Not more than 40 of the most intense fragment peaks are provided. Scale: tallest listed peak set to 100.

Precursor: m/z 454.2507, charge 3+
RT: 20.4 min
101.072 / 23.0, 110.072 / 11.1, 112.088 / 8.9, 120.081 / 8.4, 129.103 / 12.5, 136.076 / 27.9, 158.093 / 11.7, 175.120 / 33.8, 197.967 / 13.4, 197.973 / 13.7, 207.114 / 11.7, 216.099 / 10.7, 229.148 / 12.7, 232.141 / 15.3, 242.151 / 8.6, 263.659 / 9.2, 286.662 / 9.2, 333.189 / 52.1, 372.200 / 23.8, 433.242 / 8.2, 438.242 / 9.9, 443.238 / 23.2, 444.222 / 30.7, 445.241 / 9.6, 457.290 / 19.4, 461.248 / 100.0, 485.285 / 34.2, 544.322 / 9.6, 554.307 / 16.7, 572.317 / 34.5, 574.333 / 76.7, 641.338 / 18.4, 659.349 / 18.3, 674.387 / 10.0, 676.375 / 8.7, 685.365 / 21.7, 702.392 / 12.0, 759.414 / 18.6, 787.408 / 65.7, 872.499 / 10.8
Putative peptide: TRNLSSQLQTGR
Chance of being right: 99%
Calculated mass: 1359.7219 Da | Precursor error: +6.2 ppm | Explained intensity: 80% | Cleavages seen: 9 of 11
Ion assignments:
Q immonium	101.072
R-NH3 immonium	112.088
y1-NH3	158.093
y1	175.120
int SQ	216.099
y2	232.141
int QL	242.151
b5++	286.662
y3	333.189
b3	372.200
y4-H2O	443.238
y4-NH3	444.222
a4	457.290
y4	461.248
b4	485.285
a5	544.322
b5-H2O	554.307
b5	572.317
y5	574.333
b6-H2O	641.338
b6	659.349
y6-NH3	685.365
y6	702.392
a7	759.414
b7	787.408

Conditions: Sample species: Homo sapiens. Recorded for this sample: strain: HEK293; material: cells; fraction: 13. Protease for the digest: trypsin. Fragmentation mode: HCD.